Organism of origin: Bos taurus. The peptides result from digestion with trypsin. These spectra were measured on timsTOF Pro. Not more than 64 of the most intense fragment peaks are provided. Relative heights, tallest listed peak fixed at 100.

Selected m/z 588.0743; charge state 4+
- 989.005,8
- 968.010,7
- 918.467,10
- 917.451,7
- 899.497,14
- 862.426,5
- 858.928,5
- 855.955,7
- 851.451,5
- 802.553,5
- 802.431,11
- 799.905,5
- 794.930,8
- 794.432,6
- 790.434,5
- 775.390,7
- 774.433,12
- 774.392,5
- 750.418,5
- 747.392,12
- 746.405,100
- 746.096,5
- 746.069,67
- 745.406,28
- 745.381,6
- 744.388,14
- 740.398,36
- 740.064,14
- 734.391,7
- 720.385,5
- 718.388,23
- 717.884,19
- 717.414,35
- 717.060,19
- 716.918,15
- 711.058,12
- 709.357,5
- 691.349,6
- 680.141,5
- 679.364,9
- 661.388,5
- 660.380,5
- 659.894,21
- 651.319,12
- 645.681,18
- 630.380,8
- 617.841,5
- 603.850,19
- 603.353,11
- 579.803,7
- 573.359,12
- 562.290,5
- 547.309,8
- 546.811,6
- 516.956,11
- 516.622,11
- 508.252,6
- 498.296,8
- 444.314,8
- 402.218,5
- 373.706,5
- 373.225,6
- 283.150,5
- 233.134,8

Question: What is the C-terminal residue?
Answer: That is lysine (K).

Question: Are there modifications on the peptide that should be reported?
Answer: The answer is yes: deamidation on N16.

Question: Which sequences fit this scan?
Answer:
1) ISLTHSLTRVPINDGN(+0.98)GEAILK, firm, 98%

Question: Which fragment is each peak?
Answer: 444.31 -> y4 | 516.62 -> b14(3+) | 516.96 -> b14(3+) 13C | 573.36 -> y5 | 603.35 -> b11(2+) | 630.38 -> y6 | 645.68 -> y18(3+) | 659.89 -> b12(2+) | 679.36 -> y19(3+) | 716.92 -> b13(2+) | 717.06 -> y20(3+) | 740.40 -> y14-17(2+) | 745.41 -> y7 | 746.07 -> y21(3+) | 746.41 -> y21(3+) 13C | 774.43 -> b14(2+) | 790.43 -> y15-18(2+) | 794.43 -> b15-17(2+) | 794.93 -> b15-17(2+) 13C | 802.43 -> y8 | 851.45 -> b16-18(2+) | 899.50 -> y17(2+) | 917.45 -> y9 | 968.01 -> y18(2+) | 989.01 -> b19(2+)

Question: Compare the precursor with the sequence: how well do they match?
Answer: Using the theoretical m/z of 588.0748, one obtains an error of -0.8 ppm.